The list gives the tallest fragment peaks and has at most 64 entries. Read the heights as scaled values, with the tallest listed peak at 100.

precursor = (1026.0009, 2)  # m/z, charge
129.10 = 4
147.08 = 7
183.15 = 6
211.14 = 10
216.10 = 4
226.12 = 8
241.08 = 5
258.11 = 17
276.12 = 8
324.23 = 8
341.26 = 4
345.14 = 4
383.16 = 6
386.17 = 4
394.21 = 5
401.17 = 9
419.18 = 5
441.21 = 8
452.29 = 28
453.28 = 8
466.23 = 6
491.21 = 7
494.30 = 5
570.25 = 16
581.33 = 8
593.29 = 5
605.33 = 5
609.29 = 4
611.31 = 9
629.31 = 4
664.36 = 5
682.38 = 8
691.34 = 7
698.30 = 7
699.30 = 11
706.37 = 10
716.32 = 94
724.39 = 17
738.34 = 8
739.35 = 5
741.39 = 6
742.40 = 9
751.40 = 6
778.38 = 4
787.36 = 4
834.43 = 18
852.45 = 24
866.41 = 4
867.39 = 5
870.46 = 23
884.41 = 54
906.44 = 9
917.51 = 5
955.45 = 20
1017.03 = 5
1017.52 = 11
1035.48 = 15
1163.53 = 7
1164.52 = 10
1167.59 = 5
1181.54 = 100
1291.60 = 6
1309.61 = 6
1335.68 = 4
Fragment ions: 147.08 [y1 +Q], 276.12 [y2 +E], 491.21 [y4 +SQ], 716.32 [y6 +PQ], 787.36 [y7 +A], 884.41 [y8 +P], 955.45 [y9 +A], 1181.54 [y11 +PE], 1309.61 [y12 +Q], 419.18 [b4], 742.40 [b7 +PLL], 870.46 [b8 +Q], 1167.59 [b11 +PEA], 1335.68 [b13 +PA], 258.11 [y2-H2O], 386.17 [y3-H2O], 699.30 [y6-NH3], 866.41 [y8-H2O], 867.39 [y8-NH3], 1163.53 [y11-H2O], 1164.52 [y11-NH3], 1291.60 [y12-H2O], 401.17 [b4-H2O], 611.31 [b6-H2O], 724.39 [b7-H2O], 852.45 [b8-H2O], 183.15 [int. PL-CO], 211.14 [int. PL], 216.10 [int. QS], 226.12 [int. QP], 324.23 [int. PLL], 345.14 [int. SQE], 394.21 [int. PAPQ], 441.21 [int. PQSQ], 452.29 [int. PLLQ], 466.23 [int. PEAPA], 570.25 [int. PQSQE]
Likeliest peptide: ETSTPLLQPEAPAPQSQEQ
Match confidence: firm
Also possible: none
Formula: C87H139N23O34 | Error: +0.9 ppm | Bonds covered: 10 of 18 | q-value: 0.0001 | Protein: RNP-1 like RNA-binding protein (Amuc_0967, B2UQR4) | Organism: Akkermansia muciniphila | Measured neutral mass: 2049.987 Da | Order not shown by the fragments: E1-T4, P5-L7, P9-E10, P14-Q15, S16-Q17

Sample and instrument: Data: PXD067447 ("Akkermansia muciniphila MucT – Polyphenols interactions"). The biological source of the sample is Akkermansia muciniphila ATCC BAA-835. Proteins were subjected to digestion with trypsin. How were the spectra acquired? On Orbitrap Exploris 480, using HCD.